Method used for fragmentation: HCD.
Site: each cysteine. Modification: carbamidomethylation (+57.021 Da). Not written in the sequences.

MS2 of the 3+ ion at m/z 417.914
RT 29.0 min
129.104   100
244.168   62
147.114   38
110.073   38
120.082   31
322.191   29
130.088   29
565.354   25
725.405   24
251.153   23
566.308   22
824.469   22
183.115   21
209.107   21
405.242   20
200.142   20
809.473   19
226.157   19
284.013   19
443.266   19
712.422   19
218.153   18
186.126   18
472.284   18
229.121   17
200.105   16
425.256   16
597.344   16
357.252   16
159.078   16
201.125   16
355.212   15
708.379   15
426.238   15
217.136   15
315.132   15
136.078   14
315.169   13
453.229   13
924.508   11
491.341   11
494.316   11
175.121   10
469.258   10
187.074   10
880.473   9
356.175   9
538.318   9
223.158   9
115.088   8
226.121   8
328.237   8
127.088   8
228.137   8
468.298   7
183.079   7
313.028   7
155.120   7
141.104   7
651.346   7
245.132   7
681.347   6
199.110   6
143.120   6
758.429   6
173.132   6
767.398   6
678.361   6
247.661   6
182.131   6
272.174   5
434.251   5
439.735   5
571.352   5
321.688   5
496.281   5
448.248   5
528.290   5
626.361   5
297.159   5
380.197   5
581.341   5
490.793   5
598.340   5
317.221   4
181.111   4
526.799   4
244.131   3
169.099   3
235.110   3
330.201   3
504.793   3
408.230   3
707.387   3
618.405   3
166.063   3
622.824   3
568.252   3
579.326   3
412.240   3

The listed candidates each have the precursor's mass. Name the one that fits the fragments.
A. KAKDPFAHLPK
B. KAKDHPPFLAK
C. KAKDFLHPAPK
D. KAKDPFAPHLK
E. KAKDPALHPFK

KAKDPFAHLPK, candidate A.

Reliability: confident, 99%
Fragment ions:
- y1, 147.114
- y2, 244.168
- y3, 357.252
- y4, 494.316
- y4^2+, 247.661
- y5, 565.354
- y6, 712.422
- y7, 809.473
- y7^2+, 405.242
- y8, 924.508
- y9^2+, 526.799
- b2, 200.142
- b3, 328.237
- b4, 443.266
- b7, 758.429
- b8^2+, 448.248
- b9^2+, 504.793
- y1-H2O, 129.104
- y1-NH3, 130.088
- y2-H2O, 226.157
- b2-H2O, 182.131
- b2-NH3, 183.115
- b4-H2O, 425.256
- b4-NH3, 426.238
- b8-NH3^2+, 439.735
- b9-NH3^2+, 496.281
- prec-NH3^3+, 412.240
- internal AKD, 315.169
- internal AHL, 322.191
- internal FAH, 356.175
- internal PFAH, 453.229
- internal FAHL, 469.258
- imm. H, 110.073
- imm. F, 120.082